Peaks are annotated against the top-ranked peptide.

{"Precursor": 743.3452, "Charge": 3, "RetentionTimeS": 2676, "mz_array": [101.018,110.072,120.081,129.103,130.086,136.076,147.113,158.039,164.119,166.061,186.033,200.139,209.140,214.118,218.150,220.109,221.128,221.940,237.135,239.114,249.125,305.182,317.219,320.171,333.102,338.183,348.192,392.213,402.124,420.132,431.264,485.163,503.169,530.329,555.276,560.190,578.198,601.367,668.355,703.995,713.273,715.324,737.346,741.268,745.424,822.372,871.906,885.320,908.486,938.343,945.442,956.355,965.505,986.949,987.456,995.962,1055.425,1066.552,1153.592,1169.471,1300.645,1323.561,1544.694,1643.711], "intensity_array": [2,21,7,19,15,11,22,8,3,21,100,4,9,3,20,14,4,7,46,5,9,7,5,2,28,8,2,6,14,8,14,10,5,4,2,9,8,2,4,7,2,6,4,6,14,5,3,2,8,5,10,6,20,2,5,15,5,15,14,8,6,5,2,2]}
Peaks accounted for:
m/z 110.072: imm. H
m/z 120.081: imm. F
m/z 129.103: y1-H2O
m/z 130.086: y1-NH3
m/z 136.076: imm. Y
m/z 147.113: y1
m/z 200.139: y2-H2O
m/z 209.140: a2
m/z 218.150: y2
m/z 237.135: b2
m/z 305.182: y3
m/z 320.171: b3-H2O
m/z 338.183: b3
m/z 348.192: internal TFV
m/z 392.213: y4
m/z 555.276: y5
m/z 715.324: y12++
m/z 737.346: prec-NH3+++
m/z 822.372: y14++
m/z 871.906: y15++
m/z 945.442: y16++
m/z 987.456: y17-NH3++
m/z 995.962: y17++
Potential peptides:
1. VHTFVVDC(+57.02)SNREDIYSSAK at M+1	probable
PTMs: carbamidomethylation on C8 | Elemental formula: C95H147N27O33S | Theoretical neutral mass: 2226.0375 Da | Explained intensity: 38% | From protein: Estradiol 17-beta-dehydrogenase 11 (HSD17B11, Q8NBQ5) | Taxon: Homo sapiens | Measured neutral mass: 2227.014 Da (M+1 peak)

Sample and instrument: Species: Homo sapiens. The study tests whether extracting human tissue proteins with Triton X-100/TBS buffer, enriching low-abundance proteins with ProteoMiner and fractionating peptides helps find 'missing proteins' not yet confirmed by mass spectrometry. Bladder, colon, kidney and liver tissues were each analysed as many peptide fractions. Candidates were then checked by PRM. The sample: material: liver tissue; method: LC-MS/MS, Q Exactive HF. Digest: trypsin. Ions fragmented via HCD.